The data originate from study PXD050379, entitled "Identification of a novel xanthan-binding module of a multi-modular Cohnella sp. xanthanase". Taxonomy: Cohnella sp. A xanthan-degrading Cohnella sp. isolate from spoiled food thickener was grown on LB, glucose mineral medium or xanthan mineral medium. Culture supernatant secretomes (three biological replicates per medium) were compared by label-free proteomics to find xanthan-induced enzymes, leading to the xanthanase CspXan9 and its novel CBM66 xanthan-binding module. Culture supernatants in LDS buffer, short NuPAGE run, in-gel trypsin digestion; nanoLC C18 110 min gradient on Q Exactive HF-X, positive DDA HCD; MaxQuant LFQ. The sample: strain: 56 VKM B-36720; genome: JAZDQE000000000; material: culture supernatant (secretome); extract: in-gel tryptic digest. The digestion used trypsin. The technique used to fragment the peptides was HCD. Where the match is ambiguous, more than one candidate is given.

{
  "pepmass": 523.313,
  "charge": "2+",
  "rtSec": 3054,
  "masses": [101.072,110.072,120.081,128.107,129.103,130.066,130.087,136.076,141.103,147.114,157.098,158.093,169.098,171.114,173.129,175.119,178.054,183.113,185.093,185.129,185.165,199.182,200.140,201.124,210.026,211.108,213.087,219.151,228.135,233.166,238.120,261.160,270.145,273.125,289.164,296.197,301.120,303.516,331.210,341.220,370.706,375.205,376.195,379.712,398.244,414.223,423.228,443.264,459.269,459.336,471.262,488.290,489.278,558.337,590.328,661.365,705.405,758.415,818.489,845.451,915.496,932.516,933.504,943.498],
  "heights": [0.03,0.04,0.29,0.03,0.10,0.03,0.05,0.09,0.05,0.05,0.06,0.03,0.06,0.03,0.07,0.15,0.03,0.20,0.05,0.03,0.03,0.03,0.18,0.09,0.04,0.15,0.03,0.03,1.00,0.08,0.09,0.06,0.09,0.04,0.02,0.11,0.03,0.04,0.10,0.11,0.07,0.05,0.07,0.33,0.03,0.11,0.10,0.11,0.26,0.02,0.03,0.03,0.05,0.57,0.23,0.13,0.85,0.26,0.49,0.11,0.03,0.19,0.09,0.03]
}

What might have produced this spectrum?
LNIFVQGVR 0.99

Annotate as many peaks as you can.
b(2) = 228.135; y(6) = 705.405; y(5) = 558.337; y(7) = 818.489; immonium F = 120.081; y(4) = 459.269; a(2) = 200.140; b(2)-NH3 = 211.108; y(1) = 175.119; b(3) = 341.220; y(3) = 331.210; int(GV-CO) = 129.103; int(IF-CO) = 233.166; int(IF) = 261.160; int(GV) = 157.098; int(NIF) = 375.205; y(1)-NH3 = 158.093; b(4)-NH3 = 471.262; b(4) = 488.290; immonium Q = 101.072
Looks chimeric with: LSSPATLNSR (2+, m/z 523.29): b(2) = 201.124; y(3) = 376.195; y(4) = 489.278; y(5) = 590.328; y(6) = 661.365; y(7) = 758.415; y(8) = 845.451